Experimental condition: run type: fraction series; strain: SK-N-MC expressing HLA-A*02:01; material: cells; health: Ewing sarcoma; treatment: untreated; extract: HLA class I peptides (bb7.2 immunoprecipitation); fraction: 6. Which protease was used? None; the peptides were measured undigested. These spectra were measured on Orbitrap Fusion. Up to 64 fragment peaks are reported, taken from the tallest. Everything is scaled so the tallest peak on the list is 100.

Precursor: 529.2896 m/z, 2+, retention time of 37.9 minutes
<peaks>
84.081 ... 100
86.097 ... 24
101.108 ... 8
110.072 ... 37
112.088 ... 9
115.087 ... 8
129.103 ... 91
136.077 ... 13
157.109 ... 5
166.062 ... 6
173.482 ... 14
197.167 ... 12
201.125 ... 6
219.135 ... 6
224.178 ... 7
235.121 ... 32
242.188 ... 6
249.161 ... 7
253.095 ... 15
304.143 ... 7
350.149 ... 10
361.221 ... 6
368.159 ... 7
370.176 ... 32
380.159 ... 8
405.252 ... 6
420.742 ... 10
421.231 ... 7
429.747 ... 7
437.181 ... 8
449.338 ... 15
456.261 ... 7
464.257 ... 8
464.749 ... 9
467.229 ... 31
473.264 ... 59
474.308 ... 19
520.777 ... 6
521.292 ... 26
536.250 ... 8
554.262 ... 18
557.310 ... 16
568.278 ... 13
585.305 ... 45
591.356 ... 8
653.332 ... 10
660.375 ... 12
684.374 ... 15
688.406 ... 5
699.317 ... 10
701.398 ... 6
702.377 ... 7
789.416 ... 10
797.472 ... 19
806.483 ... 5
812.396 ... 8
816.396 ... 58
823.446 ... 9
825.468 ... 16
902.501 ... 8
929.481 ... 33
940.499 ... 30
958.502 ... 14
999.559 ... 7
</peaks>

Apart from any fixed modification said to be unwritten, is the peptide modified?
No, there is none to report.

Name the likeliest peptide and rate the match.
KLYVSPHDV (very high)

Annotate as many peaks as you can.
  84.081 imm. K-17
  86.097 imm. L/I
  101.108 a1
  110.072 imm. H
  136.077 imm. Y
  224.178 b2-18
  242.188 b2
  350.149 int(PHD)
  370.176 y3
  405.252 b3
  437.181 int(SPHD)
  467.229 y4
  520.777 prec-17^2
  536.250 y5-18
  554.262 y5
  591.356 b5
  653.332 y6
  688.406 b6
  797.472 a7
  816.396 y7
  825.468 b7
  929.481 y8
  940.499 b8
Probably co-isolated: RLEGEVRSL (2+), giving y2 219.135, b4 456.261, y4 474.308, b5 585.305, y6 660.375, b6 684.374, y7 789.416, y8 902.501